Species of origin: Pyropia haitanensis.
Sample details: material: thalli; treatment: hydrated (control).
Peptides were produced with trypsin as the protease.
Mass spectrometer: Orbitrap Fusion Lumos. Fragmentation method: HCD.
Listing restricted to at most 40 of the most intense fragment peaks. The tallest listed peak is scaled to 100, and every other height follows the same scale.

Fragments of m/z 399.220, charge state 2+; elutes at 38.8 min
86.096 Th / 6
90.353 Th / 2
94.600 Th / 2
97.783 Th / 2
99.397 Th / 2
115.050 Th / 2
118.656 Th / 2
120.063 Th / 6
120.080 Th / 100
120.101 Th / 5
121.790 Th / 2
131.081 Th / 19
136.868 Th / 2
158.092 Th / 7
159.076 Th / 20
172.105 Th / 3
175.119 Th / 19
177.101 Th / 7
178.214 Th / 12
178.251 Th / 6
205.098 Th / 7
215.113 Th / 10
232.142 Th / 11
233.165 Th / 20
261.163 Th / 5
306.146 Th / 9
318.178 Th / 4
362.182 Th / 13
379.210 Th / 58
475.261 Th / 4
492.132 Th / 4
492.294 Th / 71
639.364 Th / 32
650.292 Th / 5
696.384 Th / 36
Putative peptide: TGFLFGR
Certainty: 99%
Modifications: none; Monoisotopic mass: 796.4232 Da; Bonds covered: 6 of 6; Precursor neutral mass: 796.425 Da; Order not fixed by the main ion series: none
Marked peaks:
86.096 Th / 6 "Imm-L/I"
90.353 Th / 2 "?"
94.600 Th / 2 "?"
97.783 Th / 2 "?"
99.397 Th / 2 "?"
115.050 Th / 2 "?"
118.656 Th / 2 "?"
120.063 Th / 6 "?"
120.080 Th / 100 "Imm-F"
120.101 Th / 5 "?"
121.790 Th / 2 "?"
131.081 Th / 19 "a2"
136.868 Th / 2 "?"
158.092 Th / 7 "y1-NH3"
159.076 Th / 20 "b2"
172.105 Th / 3 "?"
175.119 Th / 19 "y1"
177.101 Th / 7 "internal-GF-CO"
178.214 Th / 12 "?"
178.251 Th / 6 "?"
205.098 Th / 7 "internal-GF"
215.113 Th / 10 "y2-NH3"
232.142 Th / 11 "y2"
233.165 Th / 20 "internal-FL-CO"
261.163 Th / 5 "internal-FL"
306.146 Th / 9 "b3"
318.178 Th / 4 "?"
362.182 Th / 13 "y3-NH3"
379.210 Th / 58 "y3"
475.261 Th / 4 "?"
492.132 Th / 4 "?"
492.294 Th / 71 "y4"
639.364 Th / 32 "y5"
650.292 Th / 5 "?"
696.384 Th / 36 "y6"